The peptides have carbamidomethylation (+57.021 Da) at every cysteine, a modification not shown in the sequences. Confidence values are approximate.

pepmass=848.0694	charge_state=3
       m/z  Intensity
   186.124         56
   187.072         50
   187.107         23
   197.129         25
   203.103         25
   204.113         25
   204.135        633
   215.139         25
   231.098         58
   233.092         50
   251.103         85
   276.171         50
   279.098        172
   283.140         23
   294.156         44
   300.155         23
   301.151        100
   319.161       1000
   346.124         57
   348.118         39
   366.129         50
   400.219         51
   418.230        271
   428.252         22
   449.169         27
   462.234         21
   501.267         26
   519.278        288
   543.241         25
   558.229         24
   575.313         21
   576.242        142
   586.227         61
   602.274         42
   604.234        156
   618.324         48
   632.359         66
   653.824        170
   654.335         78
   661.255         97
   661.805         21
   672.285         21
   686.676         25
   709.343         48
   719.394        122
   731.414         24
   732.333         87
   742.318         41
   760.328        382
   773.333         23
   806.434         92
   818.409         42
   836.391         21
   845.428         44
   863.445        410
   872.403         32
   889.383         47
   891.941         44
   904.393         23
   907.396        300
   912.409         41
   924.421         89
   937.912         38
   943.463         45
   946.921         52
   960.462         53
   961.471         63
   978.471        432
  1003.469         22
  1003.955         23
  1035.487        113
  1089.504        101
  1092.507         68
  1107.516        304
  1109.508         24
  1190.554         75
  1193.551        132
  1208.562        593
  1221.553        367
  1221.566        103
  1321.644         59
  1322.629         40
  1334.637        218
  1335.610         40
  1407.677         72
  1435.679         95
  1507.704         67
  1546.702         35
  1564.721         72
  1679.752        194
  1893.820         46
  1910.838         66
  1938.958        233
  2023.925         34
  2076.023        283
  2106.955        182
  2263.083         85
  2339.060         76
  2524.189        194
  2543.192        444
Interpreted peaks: 186.124: y2-H2O | 187.072: int GE | 187.107: y2-NH3 | 197.129: int IT-H2O | 203.103: int TE-CO | 204.135: y2 | 215.139: int IT | 231.098: int TE | 251.103: a2 | 276.171: int FK | 279.098: b2 | 294.156: int HGV | 300.155: int GEI | 301.151: y3-H2O | 319.161: y3 | 346.124: int TED | 348.118: b3-H2O | 366.129: b3 | 400.219: y4-H2O | 418.230: y4 | 428.252: int KGEI | 449.169: b4-H2O | 462.234: int FKGE | 501.267: y5-H2O | 519.278: y5 | 576.242: a5 | 586.227: b5-H2O | 602.274: b11-H2O++ | 604.234: b5 | 632.359: y6 | 661.255: b6 | 709.343: b13-H2O++ | 719.394: y7 | 732.333: a7 | 742.318: b7-H2O | 760.328: b7 | 806.434: y8 | 818.409: y16++ | 845.428: y9-H2O | 863.445: y9 | 889.383: b8-H2O | 891.941: y17++ | 907.396: b8 | 912.409: b17++ | 946.921: b18-H2O++ | 960.462: y10-H2O | 961.471: y19-NH3++ | 978.471: y10 | 1003.469: b19-H2O++ | 1003.955: b19-NH3++ | 1035.487: b9 | 1089.504: y11-H2O | 1092.507: b10 | 1107.516: y11 | 1190.554: y12-H2O | 1193.551: a11 | 1208.562: y12 | 1221.553: b11 | 1321.644: y13 | 1334.637: b12 | 1435.679: b13 | 1507.704: y15 | 1546.702: b14-H2O | 1564.721: b14 | 1679.752: b15 | 1893.820: b18-NH3 | 1910.838: b18 | 1938.958: y19 | 2023.925: b19 | 2076.023: y20 | 2106.955: b20-H2O | 2339.060: b22
Best candidate: YDSTHGVFKGEITEDGSSLTVN(deam)GK
Estimated probability: 99%
Alternatives: n/a
Mods: deamidation on N22 | Formula: C109H168N28O42 | Backbone bonds with an ion: 21 of 23 | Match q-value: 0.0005 | Measured neutral mass: 2541.186 Da

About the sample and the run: Taxon: Verticillium dahliae JR2. The sample: strain: JR2; material: mycelium; medium: simulated xylem medium; time: 2 days; extract: GFP pull-down eluate. Digestion: trypsin. Analysis was carried out on Q Exactive HF. The software merged each recognised isotope cluster into one peak at charge 1.